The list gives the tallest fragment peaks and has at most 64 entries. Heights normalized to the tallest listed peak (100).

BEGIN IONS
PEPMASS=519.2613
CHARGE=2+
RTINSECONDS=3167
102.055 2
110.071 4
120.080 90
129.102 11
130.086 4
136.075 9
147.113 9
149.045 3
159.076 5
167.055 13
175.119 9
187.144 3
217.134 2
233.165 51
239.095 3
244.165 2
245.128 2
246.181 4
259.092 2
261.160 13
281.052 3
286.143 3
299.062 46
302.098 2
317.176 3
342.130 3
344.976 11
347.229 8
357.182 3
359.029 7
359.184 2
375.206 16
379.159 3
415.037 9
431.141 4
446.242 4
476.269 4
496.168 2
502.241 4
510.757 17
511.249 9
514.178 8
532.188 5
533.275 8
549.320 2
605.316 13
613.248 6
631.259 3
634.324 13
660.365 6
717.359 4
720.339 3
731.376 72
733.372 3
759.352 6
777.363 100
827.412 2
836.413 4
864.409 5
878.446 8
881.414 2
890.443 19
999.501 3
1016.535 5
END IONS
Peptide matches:
1. FLGDEETVK (99%)
Monoisotopic mass: 1036.5077 Da; Precursor mass error: +0.3 ppm; Explained intensity: 49%; Bonds covered: 8 of 8; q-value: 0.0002; Precursor neutral mass: 1036.508 Da
Labelled peaks: 102.055 Imm-E, 120.080 Imm-F, 129.102 y1-H2O, 130.086 y1-NH3, 147.113 y1, 233.165 a2, 246.181 y2, 259.092 EE internal, 261.160 b2, 302.098 GDE internal, 347.229 y3, 431.141 GDEE internal, 476.269 y4, 605.316 y5, 720.339 y6, 759.352 y7-H2O, 777.363 y7, 890.443 y8

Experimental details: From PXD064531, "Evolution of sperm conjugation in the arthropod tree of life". Conditions of this sample: organism: Cuerna striata; material: spermatostyles (pooled from several males); extract: SDS-PAGE gel slice, in-gel tryptic digest; fraction: gel slice 4. Proteolysis: trypsin. Instrument = Orbitrap Fusion Lumos.